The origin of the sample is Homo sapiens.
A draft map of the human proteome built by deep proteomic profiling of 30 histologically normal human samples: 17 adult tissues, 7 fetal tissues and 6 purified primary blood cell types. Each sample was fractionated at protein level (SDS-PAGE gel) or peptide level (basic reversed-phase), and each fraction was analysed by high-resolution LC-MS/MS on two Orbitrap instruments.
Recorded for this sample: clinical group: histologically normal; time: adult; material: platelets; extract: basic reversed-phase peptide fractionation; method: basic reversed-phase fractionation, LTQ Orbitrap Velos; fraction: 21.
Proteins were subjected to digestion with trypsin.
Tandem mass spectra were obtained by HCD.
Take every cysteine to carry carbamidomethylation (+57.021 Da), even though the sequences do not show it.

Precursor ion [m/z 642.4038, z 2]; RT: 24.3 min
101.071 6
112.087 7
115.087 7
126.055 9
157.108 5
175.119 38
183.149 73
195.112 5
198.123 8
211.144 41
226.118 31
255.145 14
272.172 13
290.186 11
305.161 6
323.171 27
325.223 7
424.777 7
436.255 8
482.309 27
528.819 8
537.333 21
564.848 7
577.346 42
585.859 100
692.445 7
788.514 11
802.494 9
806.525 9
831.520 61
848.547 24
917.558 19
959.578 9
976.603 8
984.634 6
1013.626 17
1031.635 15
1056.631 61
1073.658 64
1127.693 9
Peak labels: 101.071 (Q immonium) | 112.087 (R-NH3 immonium) | 157.108 (y1-H2O) | 175.119 (y1) | 183.149 (a2) | 195.112 (internal PP) | 198.123 (internal PQ-CO) | 211.144 (b2) | 226.118 (internal PQ) | 255.145 (y2-NH3) | 272.172 (y2) | 290.186 (b3-H2O) | 323.171 (internal PPQ) | 424.777 (y7^2) | 436.255 (b4) | 482.309 (y4) | 528.819 (y9-NH3^2) | 537.333 (y9^2) | 577.346 (y10-NH3^2) | 585.859 (y10^2) | 802.494 (b7) | 831.520 (y7-NH3) | 848.547 (y7) | 959.578 (y8-NH3) | 976.603 (y8) | 1056.631 (y9-NH3) | 1073.658 (y9)
Candidates, best first:
- LPPQPIRPLPR	99%
Share of listed intensity explained: 85% | Backbone bonds with an ion: 7 of 10 | Source protein: Megakaryocyte and platelet inhibitory receptor G6b (MPIG6B, O95866) | Organism: Homo sapiens | Measured neutral mass: 1282.793 Da | Order taken from the database: P5-R7, P8-L9